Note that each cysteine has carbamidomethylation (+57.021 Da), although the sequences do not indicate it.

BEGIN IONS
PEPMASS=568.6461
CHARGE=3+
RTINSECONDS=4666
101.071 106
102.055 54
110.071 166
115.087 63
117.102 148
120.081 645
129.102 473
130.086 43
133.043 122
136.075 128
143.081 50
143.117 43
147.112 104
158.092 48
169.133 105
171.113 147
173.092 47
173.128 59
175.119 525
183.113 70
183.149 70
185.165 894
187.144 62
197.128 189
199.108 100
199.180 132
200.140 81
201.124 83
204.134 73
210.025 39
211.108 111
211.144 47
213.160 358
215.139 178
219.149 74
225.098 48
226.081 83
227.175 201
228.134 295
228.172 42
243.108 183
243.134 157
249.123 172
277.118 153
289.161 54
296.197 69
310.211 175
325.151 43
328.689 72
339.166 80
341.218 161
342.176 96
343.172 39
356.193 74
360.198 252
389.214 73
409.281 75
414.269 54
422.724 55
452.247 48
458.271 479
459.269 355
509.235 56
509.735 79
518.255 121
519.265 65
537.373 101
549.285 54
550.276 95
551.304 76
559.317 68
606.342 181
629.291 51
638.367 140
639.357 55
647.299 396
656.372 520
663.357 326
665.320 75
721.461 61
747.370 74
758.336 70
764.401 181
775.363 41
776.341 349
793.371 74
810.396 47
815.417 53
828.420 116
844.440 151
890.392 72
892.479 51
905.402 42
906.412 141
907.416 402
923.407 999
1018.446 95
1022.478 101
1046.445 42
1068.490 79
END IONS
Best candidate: KVPVLVGSCTGFVANR (confidence 0.99)
Calculated mass: 1702.9189 Da
Error: -1.4 ppm
Intensity explained: 27%
Bond coverage: 10 of 15
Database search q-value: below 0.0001
From protein: Peroxisomal bifunctional enzyme (DPMN_149444, A0A9D4FCQ3)
Protein positions: 469-484
Precursor neutral mass: 1702.916 Da
Stretches of unproven order: K1-V2, P3-L5, G7-C9
Annotation: y1 (175.119), y2 (289.161), y3 (360.198), y4 (459.269), y5 (606.342), y6 (663.357), y7 (764.401), y10 (1068.490), b2 (228.172), b5 (537.373), y1-NH3 (158.092), y3-NH3 (343.172), y7-NH3 (747.370), y8-H2O (906.412), y8-NH3 (907.416), b2-NH3 (211.144), b4-NH3++ (204.134), b6-NH3++ (310.211), internal-VPV (296.197), internal-VPVL (409.281), F immonium (120.081), C(cam) immonium (133.043)

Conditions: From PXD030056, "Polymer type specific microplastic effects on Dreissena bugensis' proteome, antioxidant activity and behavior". Organism: Dreissena rostriformis bugensis. Recorded for this sample: material: digestive gland. For digestion, trypsin was used. Run on Q Exactive HF-X.